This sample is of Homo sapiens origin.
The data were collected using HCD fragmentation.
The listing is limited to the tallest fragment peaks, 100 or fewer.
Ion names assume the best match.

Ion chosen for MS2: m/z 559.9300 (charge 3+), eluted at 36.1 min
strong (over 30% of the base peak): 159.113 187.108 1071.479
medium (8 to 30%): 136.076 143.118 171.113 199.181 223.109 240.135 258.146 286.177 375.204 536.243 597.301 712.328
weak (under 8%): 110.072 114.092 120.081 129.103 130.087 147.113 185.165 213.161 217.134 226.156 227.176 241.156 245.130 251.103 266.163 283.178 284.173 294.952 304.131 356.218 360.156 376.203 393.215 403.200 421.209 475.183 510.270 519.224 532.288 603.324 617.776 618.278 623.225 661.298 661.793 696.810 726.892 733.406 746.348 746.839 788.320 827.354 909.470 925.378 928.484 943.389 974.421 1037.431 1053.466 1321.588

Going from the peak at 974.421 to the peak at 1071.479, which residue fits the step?
Gap of 97.058 observed, consistent with residue mass 97.053 for proline (P).

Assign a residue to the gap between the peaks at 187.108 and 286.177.
gap=99.069; residue=valine (V); residue mass=99.068

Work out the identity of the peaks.
y1 +K (147.113), y2 +H (284.173), y4 +PE (510.270), y5 +S (597.301), y6 +D (712.328), y7 +D (827.354), y8 +F (974.421), y9 +P (1071.479), y9²⁺ (536.243), y10²⁺ +Y (617.776), y11²⁺ +S (661.298), y12²⁺ +A (696.810), y13²⁺ +V (746.348), b2 +SV (187.108), b3 +V (286.177), y1-H2O (129.103), y1-NH3 (130.087), y2-H2O (266.163), y9-H2O (1053.466), a2 (159.113), int VA-CO (143.118), int VA (171.113), int PF-CO (217.134), int SY-CO (223.109), int VAS-H2O (240.135), int PF (245.130), int SY (251.103), int VAS (258.146), int PFD (360.156), int VASY (421.209), int PFDD (475.183), imm. H (110.072), imm. F (120.081), imm. Y (136.076), y11²⁺ iso1 (661.793)

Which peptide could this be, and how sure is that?
SVVASYPFDDSPEHK (confident)

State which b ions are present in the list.
b2 and b3.

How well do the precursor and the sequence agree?
theoretical_mz=559.9300; error=0.0 ppm.

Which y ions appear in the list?
y1, y2, y4, y5, y6, y7, y8, y9, y10, y11, y12 and y13.

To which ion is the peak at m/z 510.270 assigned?
The peak at m/z 510.270 is the ion y4, which here means the last 4 residues (PEHK), charge 1+.